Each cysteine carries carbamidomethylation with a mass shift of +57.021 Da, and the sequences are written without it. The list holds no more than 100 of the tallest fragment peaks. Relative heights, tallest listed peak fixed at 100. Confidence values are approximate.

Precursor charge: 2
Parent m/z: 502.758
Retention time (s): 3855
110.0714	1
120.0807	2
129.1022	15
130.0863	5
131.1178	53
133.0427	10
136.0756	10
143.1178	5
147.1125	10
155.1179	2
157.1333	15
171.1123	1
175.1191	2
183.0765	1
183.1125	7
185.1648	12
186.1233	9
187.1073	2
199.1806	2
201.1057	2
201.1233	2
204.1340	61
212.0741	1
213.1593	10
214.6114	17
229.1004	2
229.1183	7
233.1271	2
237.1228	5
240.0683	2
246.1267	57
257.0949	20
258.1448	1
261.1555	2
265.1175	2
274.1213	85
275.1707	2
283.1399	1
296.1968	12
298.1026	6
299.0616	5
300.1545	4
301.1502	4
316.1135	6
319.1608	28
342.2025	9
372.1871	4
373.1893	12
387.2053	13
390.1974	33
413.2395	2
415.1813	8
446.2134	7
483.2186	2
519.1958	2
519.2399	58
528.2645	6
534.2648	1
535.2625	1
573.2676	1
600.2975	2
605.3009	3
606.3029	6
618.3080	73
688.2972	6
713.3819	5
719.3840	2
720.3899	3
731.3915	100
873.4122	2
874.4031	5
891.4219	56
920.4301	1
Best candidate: ICLVEADGK
Chance of being right: 80%
Next best: LCLVEADGK (20%)
I/L variants: identical fragment masses.
Observed mass: 1003.501 Da
Ions assigned under the best match: 147.1125 y_1, 204.1340 y_2, 319.1608 y_3, 390.1974 y_4, 519.2399 y_5, 618.3080 y_6, 731.3915 y_7, 891.4219 y_8, 446.2134 y_8++, 274.1213 b_2, 387.2053 b_3, 129.1022 y_1-H2O, 130.0863 y_1-NH3, 186.1233 y_2-H2O, 187.1073 y_2-NH3, 301.1502 y_3-H2O, 372.1871 y_4-H2O, 600.2975 y_6-H2O, 713.3819 y_7-H2O, 873.4122 y_8-H2O, 874.4031 y_8-NH3, 246.1267 a_2, 185.1648 int LV-CO, 201.1233 int VE-CO, 213.1593 int LV, 229.1183 int VE, 298.1026 int EAD-H2O, 300.1545 int VEA, 316.1135 int EAD, 342.2025 int LVE, 373.1893 int CLV, 413.2395 int LVEA, 415.1813 int VEAD, 133.0427 imm C(cam)

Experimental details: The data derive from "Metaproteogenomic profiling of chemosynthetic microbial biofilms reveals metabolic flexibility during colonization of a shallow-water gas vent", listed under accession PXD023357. Conditions of this sample: organism: microbial mat metagenome (Epsilon- and Gammaproteobacteria); material: filamentous microbial biofilm; setting: shallow-water marine gas vent, about 3 m depth; extract: total protein, Laemmli buffer and urea, in-gel trypsin digest; method: label-free nanoLC-MS/MS, C18, Q Exactive HF, data-dependent acquisition. Digestion was done with trypsin.